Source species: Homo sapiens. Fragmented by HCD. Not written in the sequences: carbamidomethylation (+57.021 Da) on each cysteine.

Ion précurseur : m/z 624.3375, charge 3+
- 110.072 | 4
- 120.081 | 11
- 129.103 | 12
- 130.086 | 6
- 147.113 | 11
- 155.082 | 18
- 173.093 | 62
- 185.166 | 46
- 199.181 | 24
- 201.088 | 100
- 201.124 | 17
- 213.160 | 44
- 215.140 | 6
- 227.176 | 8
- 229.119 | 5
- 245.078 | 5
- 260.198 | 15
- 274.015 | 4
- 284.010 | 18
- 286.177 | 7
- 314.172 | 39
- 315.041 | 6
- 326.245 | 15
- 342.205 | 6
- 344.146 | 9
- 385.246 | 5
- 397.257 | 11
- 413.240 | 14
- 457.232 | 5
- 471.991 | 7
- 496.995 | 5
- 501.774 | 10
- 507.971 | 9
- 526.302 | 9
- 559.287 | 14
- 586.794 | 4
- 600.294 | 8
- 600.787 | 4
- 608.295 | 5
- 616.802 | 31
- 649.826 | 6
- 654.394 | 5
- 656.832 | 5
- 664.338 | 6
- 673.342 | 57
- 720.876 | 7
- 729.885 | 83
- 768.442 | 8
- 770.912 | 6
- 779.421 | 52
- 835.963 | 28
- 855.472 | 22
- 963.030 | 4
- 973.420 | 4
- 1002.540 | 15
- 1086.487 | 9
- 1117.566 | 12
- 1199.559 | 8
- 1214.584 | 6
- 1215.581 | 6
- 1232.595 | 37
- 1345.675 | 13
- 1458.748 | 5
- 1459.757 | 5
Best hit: AEIVLIDDFSNKEHLK (99%)
Elemental formula: C84H135N21O27
Theoretical neutral mass: 1869.9836 Da
Precursor mass error: +3.8 ppm
Bonds covered: 13 of 15
Protein: N-acetylgalactosaminyltransferase 7 (GALNT7, Q86SF2)
Taxon: Homo sapiens
Residues the ladder does not order: A1-E2
Annotation: immonium H = 110.072; immonium F = 120.081; y1-H2O = 129.103; y1-NH3 = 130.086; y1 = 147.113; a2 = 173.093; internal IV-CO = 185.166; internal LI-CO = 199.181; b2 = 201.088; internal ID-CO = 201.124; internal IV = 213.160; internal LI = 227.176; internal ID = 229.119; y2 = 260.198; a3 = 286.177; b3 = 314.172; internal IVL = 326.245; internal EIV = 342.205; internal IDD = 344.146; a4 = 385.246; y3 = 397.257; b4 = 413.240; internal LIDD = 457.232; y8(2+) = 501.774; y4 = 526.302; y9(2+) = 559.287; y10(2+) = 616.802; y5 = 654.394; y12-H2O(2+) = 720.876; y12(2+) = 729.885; y6 = 768.442; y13-NH3(2+) = 770.912; y13(2+) = 779.421; y14(2+) = 835.963; y7 = 855.472; y8 = 1002.540; y9 = 1117.566; y10-H2O = 1214.584; y10-H2O iso1 = 1215.581; y10 = 1232.595